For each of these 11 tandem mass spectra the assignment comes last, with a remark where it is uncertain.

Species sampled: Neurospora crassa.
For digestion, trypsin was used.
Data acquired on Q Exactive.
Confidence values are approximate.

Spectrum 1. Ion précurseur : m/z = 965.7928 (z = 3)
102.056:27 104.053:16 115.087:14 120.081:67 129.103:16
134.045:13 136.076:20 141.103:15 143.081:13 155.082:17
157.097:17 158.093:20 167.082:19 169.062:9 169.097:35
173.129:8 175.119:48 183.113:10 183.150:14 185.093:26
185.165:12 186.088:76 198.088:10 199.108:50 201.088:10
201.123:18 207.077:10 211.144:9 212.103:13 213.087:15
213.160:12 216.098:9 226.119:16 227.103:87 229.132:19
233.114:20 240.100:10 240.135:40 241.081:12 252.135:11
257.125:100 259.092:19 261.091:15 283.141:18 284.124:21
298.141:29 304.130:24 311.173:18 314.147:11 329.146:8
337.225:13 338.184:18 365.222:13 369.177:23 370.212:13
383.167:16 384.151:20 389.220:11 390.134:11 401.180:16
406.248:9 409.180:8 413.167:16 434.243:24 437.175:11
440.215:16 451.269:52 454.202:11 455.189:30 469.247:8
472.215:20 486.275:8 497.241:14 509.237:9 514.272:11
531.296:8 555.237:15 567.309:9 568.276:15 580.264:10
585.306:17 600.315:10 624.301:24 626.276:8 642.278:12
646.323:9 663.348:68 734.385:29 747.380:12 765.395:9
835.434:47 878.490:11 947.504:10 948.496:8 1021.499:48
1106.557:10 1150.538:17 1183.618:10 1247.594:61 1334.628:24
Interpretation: NAAISGAPGPLS[Phospho]PSFLSPEGETAPDIYR picked at isotope +1 65%; else NAAISGAPGPLSPS[Phospho]FLSPEGETAPDIYR picked at isotope +1 25%; else NAAISGAPGPLSPSFLS[Phospho]PEGETAPDIYR picked at isotope +1 10%
The peaks do not settle the modification site.
Labelled peaks under the best match: 175.119 is y1 | 338.184 is y2 | 451.269 is y3 | 663.348 is y5 | 734.385 is y6 | 835.434 is y7 | 1021.499 is y9 | 1150.538 is y10 | 1247.594 is y11 | 624.301 is y11 2+ | 1334.628 is y12 | 186.088 is b2 | 257.125 is b3 | 370.212 is b4 | 585.306 is b7 | 434.243 is y3-NH3 | 646.323 is y5-NH3 | 1106.557 is y21-H3PO4 2+ | 169.062 is b2-NH3 | 240.100 is b3-NH3 | 440.215 is b5-NH3 | 497.241 is b6-NH3 | 568.276 is b7-NH3 | 158.093 is a2 | 229.132 is a3 | 115.087 is internal AA-CO | 141.103 is internal AP-CO | 143.081 is internal AA | 155.082 is internal PG | 157.097 is internal PS-CO | 167.082 is internal PS-H2O | 169.097 is internal AP | 173.129 is internal IS-CO | 183.113 is internal IS-H2O | 183.150 is internal PL-CO | 185.093 is internal PS | 198.088 is internal SGA-H2O | 199.108 is internal PE-CO | 201.123 is internal IS | 211.144 is internal PL | 213.087 is internal PD | 216.098 is internal SGA | 226.119 is internal GAP | 227.103 is internal PE | 252.135 is internal PGP | 283.141 is internal GAPG | 284.124 is internal PEG | 365.222 is internal PGPL | 413.167 is internal PEGE | 102.056 is imm E | 120.081 is imm F | 136.076 is imm Y

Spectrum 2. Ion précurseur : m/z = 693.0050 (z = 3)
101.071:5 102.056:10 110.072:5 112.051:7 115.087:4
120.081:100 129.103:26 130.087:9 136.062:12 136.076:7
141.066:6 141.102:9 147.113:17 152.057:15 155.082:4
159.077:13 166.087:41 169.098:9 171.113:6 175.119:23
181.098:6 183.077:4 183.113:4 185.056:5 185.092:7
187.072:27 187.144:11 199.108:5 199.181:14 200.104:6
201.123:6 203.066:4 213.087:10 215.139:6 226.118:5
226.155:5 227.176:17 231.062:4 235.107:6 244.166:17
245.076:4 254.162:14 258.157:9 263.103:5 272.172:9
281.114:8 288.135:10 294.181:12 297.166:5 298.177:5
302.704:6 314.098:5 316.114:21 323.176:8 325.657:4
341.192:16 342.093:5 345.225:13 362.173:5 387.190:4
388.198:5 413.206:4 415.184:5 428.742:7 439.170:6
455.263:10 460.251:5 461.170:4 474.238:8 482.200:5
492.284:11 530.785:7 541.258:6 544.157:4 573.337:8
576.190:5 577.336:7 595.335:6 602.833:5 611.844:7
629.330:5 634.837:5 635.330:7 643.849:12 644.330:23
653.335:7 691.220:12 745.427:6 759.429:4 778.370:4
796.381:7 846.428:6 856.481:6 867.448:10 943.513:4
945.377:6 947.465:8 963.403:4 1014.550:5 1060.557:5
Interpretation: RTT[Phospho]PPQDSVASPDISSLPK picked at isotope +1 85%; else something else 15%
Modified residues: phosphorylation on T3
Calculated monoisotopic mass: 2074.9936 Da
Backbone bonds with an ion: 9 of 18
Order taken from the database: R1-T2, P4-S8, D13-L17
Labelled peaks: 147.113 is y1 | 244.166 is y2 | 759.429 is y7 | 856.481 is y8 | 428.742 is y8 2+ | 943.513 is y9 | 1014.550 is y10 | 258.157 is b2 | 439.170 is b3 | 963.403 is b8 | 482.200 is b8 2+ | 129.103 is y1-H2O | 130.087 is y1-NH3 | 226.155 is y2-H2O | 341.192 is b3-H3PO4 | 945.377 is b8-H2O | 101.071 is imm Q

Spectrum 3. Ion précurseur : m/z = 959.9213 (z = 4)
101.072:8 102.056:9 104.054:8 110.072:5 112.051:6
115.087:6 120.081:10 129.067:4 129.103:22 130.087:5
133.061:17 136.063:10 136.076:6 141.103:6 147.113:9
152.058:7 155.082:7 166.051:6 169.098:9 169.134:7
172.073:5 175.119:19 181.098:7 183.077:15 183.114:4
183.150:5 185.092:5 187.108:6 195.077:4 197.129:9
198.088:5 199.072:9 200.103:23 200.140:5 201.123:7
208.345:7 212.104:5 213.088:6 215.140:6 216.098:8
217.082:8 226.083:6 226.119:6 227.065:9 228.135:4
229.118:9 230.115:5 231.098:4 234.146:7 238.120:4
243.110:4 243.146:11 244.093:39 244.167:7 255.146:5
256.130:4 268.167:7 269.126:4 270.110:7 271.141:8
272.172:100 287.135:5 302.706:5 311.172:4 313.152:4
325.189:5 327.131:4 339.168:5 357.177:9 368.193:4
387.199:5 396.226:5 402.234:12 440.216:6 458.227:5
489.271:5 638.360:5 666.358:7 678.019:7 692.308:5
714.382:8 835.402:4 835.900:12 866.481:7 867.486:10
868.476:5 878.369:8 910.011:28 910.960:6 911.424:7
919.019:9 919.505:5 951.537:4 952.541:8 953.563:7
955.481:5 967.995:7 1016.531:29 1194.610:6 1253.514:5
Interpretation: AQSEVTQNGVNYHDDDDLSSPRSPTS[Phospho]PGSPGASPASK picked at isotope +1 15%; else AQSEVTQNGVNYHDDDDLSSPRS[Phospho]PTSPGSPGASPASK picked at isotope +1 10%; else AQSEVTQNGVNY[Phospho]HDDDDLSSPRSPTSPGSPGASPASK picked at isotope +1 10%; else AQSEVT[Phospho]QNGVNYHDDDDLSSPRSPTSPGSPGASPASK picked at isotope +1 5%; else something else 60%
The peaks do not settle the modification site.
Labelled peaks under the best match: 147.113 is y1 | 234.146 is y2 | 402.234 is y4 | 489.271 is y5 | 714.382 is y8 | 955.481 is y11 | 200.103 is b2 | 287.135 is b3 | 129.103 is y1-H2O | 130.087 is y1-NH3 | 183.077 is b2-NH3 | 269.126 is b3-H2O | 270.110 is b3-NH3 | 878.369 is b16-H2O 2+ | 101.072 is imm Q | 102.056 is imm E | 110.072 is imm H | 136.076 is imm Y

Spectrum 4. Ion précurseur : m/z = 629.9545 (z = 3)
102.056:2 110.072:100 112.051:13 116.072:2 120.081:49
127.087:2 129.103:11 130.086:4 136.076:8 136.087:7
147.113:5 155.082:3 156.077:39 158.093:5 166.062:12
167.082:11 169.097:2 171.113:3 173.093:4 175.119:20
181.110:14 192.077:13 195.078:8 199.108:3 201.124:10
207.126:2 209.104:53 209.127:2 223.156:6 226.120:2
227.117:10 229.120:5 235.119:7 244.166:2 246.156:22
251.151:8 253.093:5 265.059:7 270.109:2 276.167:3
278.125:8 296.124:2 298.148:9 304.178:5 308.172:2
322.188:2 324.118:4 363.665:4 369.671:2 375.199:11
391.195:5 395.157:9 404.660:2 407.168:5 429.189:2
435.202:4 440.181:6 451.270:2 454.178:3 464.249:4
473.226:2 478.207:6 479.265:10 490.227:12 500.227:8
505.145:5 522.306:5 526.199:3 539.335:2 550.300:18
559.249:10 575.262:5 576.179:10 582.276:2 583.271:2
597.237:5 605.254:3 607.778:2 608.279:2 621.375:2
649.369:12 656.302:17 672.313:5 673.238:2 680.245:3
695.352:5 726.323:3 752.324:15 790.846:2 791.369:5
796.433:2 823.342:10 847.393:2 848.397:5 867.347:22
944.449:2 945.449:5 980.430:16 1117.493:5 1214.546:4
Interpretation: DLLHAVFT[Phospho]PSPEAMAAH picked at isotope +1 75%; else DLLHAVFTPS[Phospho]PEAMAAH picked at isotope +1 20%
The peaks do not settle the modification site.
Labelled peaks under the best match: 156.077 is y1 | 227.117 is y2 | 298.148 is y3 | 429.189 is y4 | 500.227 is y5 | 726.323 is y7 | 363.665 is y7 2+ | 229.120 is b2 | 479.265 is b4 | 550.300 is b5 | 649.369 is b6 | 796.433 is b7 | 209.104 is y2-H2O | 201.124 is a2 | 451.270 is a4 | 522.306 is a5 | 621.375 is a6 | 308.172 is internal HAV | 322.188 is internal LHA | 102.056 is imm E | 110.072 is imm H | 120.081 is imm F

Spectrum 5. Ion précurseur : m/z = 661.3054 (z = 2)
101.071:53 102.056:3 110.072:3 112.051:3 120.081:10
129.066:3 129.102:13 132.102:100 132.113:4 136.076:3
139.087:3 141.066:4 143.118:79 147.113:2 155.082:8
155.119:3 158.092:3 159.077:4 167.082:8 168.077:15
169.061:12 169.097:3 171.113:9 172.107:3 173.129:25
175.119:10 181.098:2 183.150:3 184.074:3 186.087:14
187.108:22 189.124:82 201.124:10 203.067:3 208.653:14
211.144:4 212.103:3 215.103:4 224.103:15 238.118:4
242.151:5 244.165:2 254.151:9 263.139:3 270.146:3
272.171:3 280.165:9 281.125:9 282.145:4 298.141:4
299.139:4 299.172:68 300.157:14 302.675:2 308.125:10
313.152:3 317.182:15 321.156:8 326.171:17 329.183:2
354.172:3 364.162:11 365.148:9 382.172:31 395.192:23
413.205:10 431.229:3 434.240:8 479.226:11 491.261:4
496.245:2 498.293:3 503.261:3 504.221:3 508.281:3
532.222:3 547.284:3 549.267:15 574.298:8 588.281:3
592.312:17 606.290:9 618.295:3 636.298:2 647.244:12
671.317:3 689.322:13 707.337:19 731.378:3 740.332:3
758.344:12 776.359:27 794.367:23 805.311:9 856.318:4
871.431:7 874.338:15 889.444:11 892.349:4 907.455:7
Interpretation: TGPGS[Phospho]PLDSIQGL 99%
Modified residues: phosphorylation on S5
Calculated monoisotopic mass: 1320.5963 Da
Backbone bonds with an ion: 7 of 12
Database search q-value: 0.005
Termini: one end was not made by the enzyme
Order taken from the database: T1-G2, P3-G4, S5-D8
Labelled peaks: 132.102 is y1 | 189.124 is y2 | 317.182 is y3 | 159.077 is b2 | 313.152 is b4 | 805.311 is b8 | 892.349 is b9 | 171.113 is y2-H2O | 299.172 is y3-H2O | 300.157 is y3-NH3 | 141.066 is b2-H2O | 238.118 is b3-H2O | 382.172 is b5-H3PO4 | 479.226 is b6-H3PO4 | 592.312 is b7-H3PO4 | 707.337 is b8-H3PO4 | 794.367 is b9-H3PO4 | 874.338 is b9-H2O | 907.455 is b10-H3PO4 | 212.103 is internal GPG | 326.171 is internal PLD | 329.183 is internal SIQ | 413.205 is internal PLDS | 532.222 is internal PGS[Phospho]PL | 647.244 is internal PGS[Phospho]PLD | 101.071 is imm Q

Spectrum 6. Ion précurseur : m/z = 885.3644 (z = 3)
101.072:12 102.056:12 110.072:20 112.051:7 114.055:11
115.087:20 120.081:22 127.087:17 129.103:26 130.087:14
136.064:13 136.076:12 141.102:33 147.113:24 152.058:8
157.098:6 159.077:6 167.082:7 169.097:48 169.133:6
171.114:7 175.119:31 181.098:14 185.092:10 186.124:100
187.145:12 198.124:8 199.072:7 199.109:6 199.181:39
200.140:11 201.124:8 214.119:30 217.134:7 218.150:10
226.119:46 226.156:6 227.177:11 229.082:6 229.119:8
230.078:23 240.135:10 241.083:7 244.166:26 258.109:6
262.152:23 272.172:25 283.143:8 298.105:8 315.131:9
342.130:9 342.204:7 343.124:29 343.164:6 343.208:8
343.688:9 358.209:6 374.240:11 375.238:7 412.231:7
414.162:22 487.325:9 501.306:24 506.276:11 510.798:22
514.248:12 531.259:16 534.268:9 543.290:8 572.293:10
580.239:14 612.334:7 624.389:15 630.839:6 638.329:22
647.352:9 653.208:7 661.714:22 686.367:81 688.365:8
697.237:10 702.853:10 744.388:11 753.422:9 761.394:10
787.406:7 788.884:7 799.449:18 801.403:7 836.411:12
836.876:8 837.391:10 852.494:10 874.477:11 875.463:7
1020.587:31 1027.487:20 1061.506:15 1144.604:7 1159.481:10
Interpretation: ADNAEN[Deamidated]GS[Phospho]GNAGS[Phospho]DAAAPAVEHLNIK 60%; else ADN[Deamidated]AENGS[Phospho]GNAGS[Phospho]DAAAPAVEHLNIK 10%; else ADNAENGS[Phospho]GN[Deamidated]AGS[Phospho]DAAAPAVEHLNIK 10%; else ADNAENGS[Phospho]GNAGS[Phospho]DAAAPAVEHLNIK picked at isotope +1 10%
Deamidation and a 13C precursor both add about 1 Da.
Labelled peaks under the best match: 147.113 is y1 | 374.240 is y3 | 487.325 is y4 | 244.166 is y4 2+ | 624.389 is y5 | 753.422 is y6 | 852.494 is y7 | 1020.587 is y9 | 510.798 is y9 2+ | 129.103 is y1-H2O | 130.087 is y1-NH3 | 159.077 is a2 | 102.056 is imm E | 110.072 is imm H

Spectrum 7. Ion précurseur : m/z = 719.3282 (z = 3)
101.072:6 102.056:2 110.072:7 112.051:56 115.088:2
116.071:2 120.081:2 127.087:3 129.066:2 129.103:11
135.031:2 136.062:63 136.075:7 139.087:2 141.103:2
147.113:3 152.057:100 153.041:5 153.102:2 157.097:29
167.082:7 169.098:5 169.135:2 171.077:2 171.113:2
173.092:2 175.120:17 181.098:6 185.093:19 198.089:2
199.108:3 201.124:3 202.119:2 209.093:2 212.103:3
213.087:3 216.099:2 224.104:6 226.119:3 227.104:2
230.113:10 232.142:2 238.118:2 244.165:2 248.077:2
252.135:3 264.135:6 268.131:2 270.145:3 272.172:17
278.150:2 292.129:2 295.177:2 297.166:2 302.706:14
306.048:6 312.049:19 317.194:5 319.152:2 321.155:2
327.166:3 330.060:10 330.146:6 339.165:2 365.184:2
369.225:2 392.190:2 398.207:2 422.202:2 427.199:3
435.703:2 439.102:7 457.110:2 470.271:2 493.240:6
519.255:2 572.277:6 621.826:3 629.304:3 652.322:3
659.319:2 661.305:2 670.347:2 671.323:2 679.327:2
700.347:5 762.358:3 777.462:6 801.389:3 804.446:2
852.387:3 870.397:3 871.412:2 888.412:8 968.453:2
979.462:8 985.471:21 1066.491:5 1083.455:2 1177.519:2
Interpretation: QTPATSSQSLAPSTAS[Phospho]QDAAR picked at isotope +1 90%
Modified residues: phosphorylation on S16
Calculated monoisotopic mass: 2153.9590 Da
Backbone bonds with an ion: 8 of 20
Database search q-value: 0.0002
Order taken from the database: Q1-T2, T5-Q8, L10-A11, P12-D18
Labelled peaks: 175.120 is y1 | 317.194 is y3 | 1083.455 is y10 | 230.113 is b2 | 327.166 is b3 | 398.207 is b4 | 801.389 is b8 | 888.412 is b9 | 629.304 is y6-H3PO4 | 700.347 is y7-H3PO4 | 985.471 is y10-H3PO4 | 493.240 is y10-H3PO4 2+ | 212.103 is b2-H2O | 213.087 is b2-NH3 | 870.397 is b9-H2O | 101.072 is a1 | 202.119 is a2

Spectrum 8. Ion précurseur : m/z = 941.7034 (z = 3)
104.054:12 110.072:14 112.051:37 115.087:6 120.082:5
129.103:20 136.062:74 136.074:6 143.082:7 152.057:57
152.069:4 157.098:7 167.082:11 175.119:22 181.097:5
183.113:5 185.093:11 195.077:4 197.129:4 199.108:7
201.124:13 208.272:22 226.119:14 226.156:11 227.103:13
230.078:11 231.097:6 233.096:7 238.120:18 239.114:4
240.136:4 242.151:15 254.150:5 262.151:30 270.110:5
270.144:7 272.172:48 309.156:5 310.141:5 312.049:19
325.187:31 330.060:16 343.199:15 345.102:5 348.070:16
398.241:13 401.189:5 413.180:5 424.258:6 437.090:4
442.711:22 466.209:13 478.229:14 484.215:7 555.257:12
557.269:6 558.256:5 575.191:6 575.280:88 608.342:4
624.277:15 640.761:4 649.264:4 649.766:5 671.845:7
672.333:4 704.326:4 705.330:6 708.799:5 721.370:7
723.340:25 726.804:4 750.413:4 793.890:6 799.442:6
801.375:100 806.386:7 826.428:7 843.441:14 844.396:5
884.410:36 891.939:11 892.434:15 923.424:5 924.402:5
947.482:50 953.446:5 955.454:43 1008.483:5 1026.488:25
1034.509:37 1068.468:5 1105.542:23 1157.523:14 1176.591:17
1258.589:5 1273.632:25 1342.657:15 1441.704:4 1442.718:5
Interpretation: SSHTAAS[Phospho]VTEDNDATMAAT[Phospho]PEPSESR picked at isotope +1 75%; else SSHTAASVT[Phospho]EDNDATMAAT[Phospho]PEPSESR picked at isotope +1 20%
The peaks do not settle the modification site.
Labelled peaks under the best match: 175.119 is y1 | 262.151 is y2 | 478.229 is y4 | 575.280 is y5 | 704.326 is y6 | 801.375 is y7 | 401.189 is y7 2+ | 413.180 is b4 | 484.215 is b5 | 555.257 is b6 | 557.269 is y5-H2O | 558.256 is y5-NH3 | 884.410 is y8-H3PO4 | 442.711 is y8-H3PO4 2+ | 955.454 is y9-H3PO4 | 1026.488 is y10-H3PO4 | 1157.523 is y11-H3PO4 | 1258.589 is y12-H3PO4 | 466.209 is b5-H2O | 624.277 is b7-H3PO4 | 723.340 is b8-H3PO4 | 953.446 is b10-H3PO4 | 1068.468 is b11-H3PO4 | 649.264 is b13-H3PO4 2+ | 345.102 is internal DND | 104.054 is imm M | 110.072 is imm H | 649.766 is b13-H3PO4 2+ isotope | 705.330 is y6 isotope

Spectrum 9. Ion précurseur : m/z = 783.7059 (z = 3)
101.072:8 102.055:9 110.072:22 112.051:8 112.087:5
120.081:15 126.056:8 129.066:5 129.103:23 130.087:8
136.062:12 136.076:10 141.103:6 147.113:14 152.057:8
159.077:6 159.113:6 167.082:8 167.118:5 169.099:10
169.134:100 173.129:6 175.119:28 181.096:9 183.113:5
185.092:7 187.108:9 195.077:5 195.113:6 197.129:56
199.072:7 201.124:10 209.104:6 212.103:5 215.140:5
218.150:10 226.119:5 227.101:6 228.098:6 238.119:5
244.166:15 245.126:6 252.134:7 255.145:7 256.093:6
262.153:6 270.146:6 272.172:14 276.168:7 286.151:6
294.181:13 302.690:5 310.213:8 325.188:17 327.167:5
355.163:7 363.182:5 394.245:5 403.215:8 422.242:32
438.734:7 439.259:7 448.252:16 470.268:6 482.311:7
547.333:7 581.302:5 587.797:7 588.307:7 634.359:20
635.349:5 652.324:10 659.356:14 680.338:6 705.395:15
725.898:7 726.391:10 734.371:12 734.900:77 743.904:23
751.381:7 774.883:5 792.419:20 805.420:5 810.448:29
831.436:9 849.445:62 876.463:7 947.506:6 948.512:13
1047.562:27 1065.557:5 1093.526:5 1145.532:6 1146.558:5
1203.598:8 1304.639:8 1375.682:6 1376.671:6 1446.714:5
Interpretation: PVLETQHAATGS[Phospho]EVGSASVSVSR 75%; else PVLETQHAAT[Phospho]GSEVGSASVSVSR 25%
The peaks do not settle the modification site.
Labelled peaks under the best match: 175.119 is y1 | 262.153 is y2 | 448.252 is y4 | 634.359 is y6 | 705.395 is y7 | 792.419 is y8 | 849.445 is y9 | 948.512 is y10 | 197.129 is b2 | 310.213 is b3 | 439.259 is b4 | 805.420 is b7 | 403.215 is b7 2+ | 876.463 is b8 | 438.734 is b8 2+ | 947.506 is b9 | 245.126 is y2-NH3 | 831.436 is y9-H2O | 1146.558 is y12-H3PO4 | 1203.598 is y13-H3PO4 | 1304.639 is y14-H3PO4 | 1375.682 is y15-H3PO4 | 1446.714 is y16-H3PO4 | 587.797 is b12-H3PO4 2+ | 652.324 is b13-H3PO4 2+ | 169.134 is a2 | 101.072 is imm Q | 102.055 is imm E | 110.072 is imm H | 112.087 is imm R-NH3

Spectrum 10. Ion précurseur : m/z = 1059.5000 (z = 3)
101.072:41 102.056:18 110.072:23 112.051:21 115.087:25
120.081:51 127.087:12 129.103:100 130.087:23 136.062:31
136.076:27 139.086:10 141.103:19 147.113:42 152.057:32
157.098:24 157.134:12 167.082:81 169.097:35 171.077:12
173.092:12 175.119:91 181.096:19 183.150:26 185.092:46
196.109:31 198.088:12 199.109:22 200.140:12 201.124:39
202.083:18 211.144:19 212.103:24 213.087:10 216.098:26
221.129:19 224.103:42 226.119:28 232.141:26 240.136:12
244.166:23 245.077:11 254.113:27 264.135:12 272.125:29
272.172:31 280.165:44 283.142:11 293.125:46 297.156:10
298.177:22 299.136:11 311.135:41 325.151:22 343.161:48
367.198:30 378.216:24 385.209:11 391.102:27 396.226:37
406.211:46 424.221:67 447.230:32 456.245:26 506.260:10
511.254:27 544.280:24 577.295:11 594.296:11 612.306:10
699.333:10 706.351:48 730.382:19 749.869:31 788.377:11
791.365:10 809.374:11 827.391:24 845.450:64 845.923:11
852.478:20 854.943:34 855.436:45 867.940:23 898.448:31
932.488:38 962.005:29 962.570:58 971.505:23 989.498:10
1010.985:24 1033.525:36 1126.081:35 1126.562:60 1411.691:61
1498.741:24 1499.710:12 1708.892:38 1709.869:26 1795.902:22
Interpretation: GS[Phospho]PSLSTSQPSSAISPLSPSGHTSPSTLSANR picked at isotope +1 60%; else GSPS[Phospho]LSTSQPSSAISPLSPSGHTSPSTLSANR picked at isotope +1 20%; else GSPSLSTS[Phospho]QPSSAISPLSPSGHTSPSTLSANR picked at isotope +1 10%
The peaks do not settle the modification site.
Labelled peaks under the best match: 175.119 is y1 | 447.230 is y4 | 845.450 is y8 | 932.488 is y9 | 1033.525 is y10 | 1411.691 is y14 | 706.351 is y14 2+ | 1498.741 is y15 | 749.869 is y15 2+ | 1708.892 is y17 | 854.943 is y17 2+ | 1795.902 is y18 | 898.448 is y18 2+ | 1126.081 is y23 2+ | 730.382 is y7-H2O | 577.295 is y11-NH3 2+ | 845.923 is y17-H2O 2+ | 224.103 is b3-H3PO4 | 311.135 is b4-H3PO4 | 391.102 is b4-H2O | 424.221 is b5-H3PO4 | 511.254 is b6-H3PO4 | 612.306 is b7-H3PO4 | 699.333 is b8-H3PO4 | 827.391 is b9-H3PO4 | 254.113 is internal PSS-H2O | 272.125 is internal PSS | 280.165 is internal PSL-H2O | 298.177 is internal PSL | 343.161 is internal PSSA | 385.209 is internal PSLS | 456.245 is internal PSSAI | 101.072 is imm Q | 110.072 is imm H

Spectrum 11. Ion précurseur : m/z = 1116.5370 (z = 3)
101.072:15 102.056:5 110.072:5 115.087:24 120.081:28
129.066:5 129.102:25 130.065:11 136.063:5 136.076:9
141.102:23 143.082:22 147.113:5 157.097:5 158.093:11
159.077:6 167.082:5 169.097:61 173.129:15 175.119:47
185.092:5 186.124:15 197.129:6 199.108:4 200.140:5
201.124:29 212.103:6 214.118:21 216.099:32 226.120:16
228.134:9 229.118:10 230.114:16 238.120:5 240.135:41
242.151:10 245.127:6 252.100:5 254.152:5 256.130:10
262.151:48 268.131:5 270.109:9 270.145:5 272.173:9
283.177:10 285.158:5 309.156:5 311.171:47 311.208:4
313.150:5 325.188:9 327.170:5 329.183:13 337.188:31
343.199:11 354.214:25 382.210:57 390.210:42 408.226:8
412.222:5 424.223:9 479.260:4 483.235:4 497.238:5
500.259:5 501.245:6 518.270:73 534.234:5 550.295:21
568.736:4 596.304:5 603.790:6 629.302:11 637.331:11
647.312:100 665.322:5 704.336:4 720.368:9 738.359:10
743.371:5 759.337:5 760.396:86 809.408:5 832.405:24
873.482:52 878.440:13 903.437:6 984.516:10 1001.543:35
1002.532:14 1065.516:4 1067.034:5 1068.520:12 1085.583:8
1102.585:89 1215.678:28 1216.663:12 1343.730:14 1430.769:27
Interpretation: AAAPAPASTAS[Phospho]PSSGNVEASLSQITQLLEQQSR 75%; else AAAPAPASTASPSS[Phospho]GNVEASLSQITQLLEQQSR 5%; else AAAPAPASTASPS[Phospho]SGNVEASLSQITQLLEQQSR 5%; else AAAPAPASTASPSSGNVEAS[Phospho]LSQITQLLEQQSR 5%
The peaks do not settle the modification site.
Labelled peaks under the best match: 175.119 is y1 | 262.151 is y2 | 390.210 is y3 | 518.270 is y4 | 647.312 is y5 | 760.396 is y6 | 873.482 is y7 | 1001.543 is y8 | 1102.585 is y9 | 1215.678 is y10 | 1343.730 is y11 | 1430.769 is y12 | 143.082 is b2 | 214.118 is b3 | 311.171 is b4 | 382.210 is b5 | 479.260 is b6 | 550.295 is b7 | 637.331 is b8 | 809.408 is b10 | 158.093 is y1-NH3 | 245.127 is y2-NH3 | 500.259 is y4-H2O | 501.245 is y4-NH3 | 629.302 is y5-H2O | 743.371 is y6-NH3 | 984.516 is y8-NH3 | 720.368 is b9-H2O | 878.440 is b11-H3PO4 | 115.087 is a2 | 186.124 is a3 | 283.177 is a4 | 354.214 is a5 | 141.102 is internal AP-CO | 157.097 is internal PS-CO | 159.077 is internal AS | 167.082 is internal PS-H2O | 169.097 is internal AP | 173.129 is internal SL-CO | 185.092 is internal PS | 201.124 is internal SL | 212.103 is internal TQ-H2O | 216.099 is internal SQ | 229.118 is internal VE | 230.114 is internal TQ | 238.120 is internal PAS-H2O | 240.135 is internal AAP | 242.151 is internal QI | 256.130 is internal PAS | 325.188 is internal QIT-H2O | 329.183 is internal LSQ | 337.188 is internal APAP | 343.199 is internal QIT | 424.223 is internal PAPAS | 101.072 is imm Q | 102.056 is imm E